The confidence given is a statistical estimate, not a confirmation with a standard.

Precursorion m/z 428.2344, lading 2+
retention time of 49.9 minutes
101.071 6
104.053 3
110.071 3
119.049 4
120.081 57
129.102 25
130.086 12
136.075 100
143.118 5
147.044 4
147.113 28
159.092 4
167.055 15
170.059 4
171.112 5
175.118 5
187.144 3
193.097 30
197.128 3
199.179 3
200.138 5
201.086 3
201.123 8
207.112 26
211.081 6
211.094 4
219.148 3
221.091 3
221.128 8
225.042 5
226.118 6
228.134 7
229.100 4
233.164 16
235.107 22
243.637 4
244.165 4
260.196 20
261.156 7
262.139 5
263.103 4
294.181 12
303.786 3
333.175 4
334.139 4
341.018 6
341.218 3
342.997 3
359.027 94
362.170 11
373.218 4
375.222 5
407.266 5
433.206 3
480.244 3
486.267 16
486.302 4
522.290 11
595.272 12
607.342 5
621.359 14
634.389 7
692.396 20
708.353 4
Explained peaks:
y1 +K	147.113
y2 +L	260.196
y3 +D	375.222
y4 +F	522.290
y5 +V	621.359
y6 +A	692.396
b2 +YA	235.107
y1-H2O	129.102
y1-NH3	130.086
a2	207.112
int(AV-CO)	143.118
int(AV)	171.112
int(FD)	263.103
int(VFD)	362.170
int(AVFD)	433.206
F immonium	120.081
Y immonium	136.075
Top candidate: YAVFDLK
Est. probability: 99%
Modifications: none; Formula: C42H62N8O11; Calculated monoisotopic mass: 854.4538 Da; Mass error: +0.5 ppm; Explained intensity: 50%; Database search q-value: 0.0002; Order not shown by the fragments: none

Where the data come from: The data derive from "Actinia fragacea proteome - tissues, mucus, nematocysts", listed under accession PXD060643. The sample originates from Actinia fragacea. Sample details: material: nematocysts; extract: SDT buffer protein extract, trypsin digest. Digestion enzyme: trypsin. MS/MS acquired on Q Exactive HF.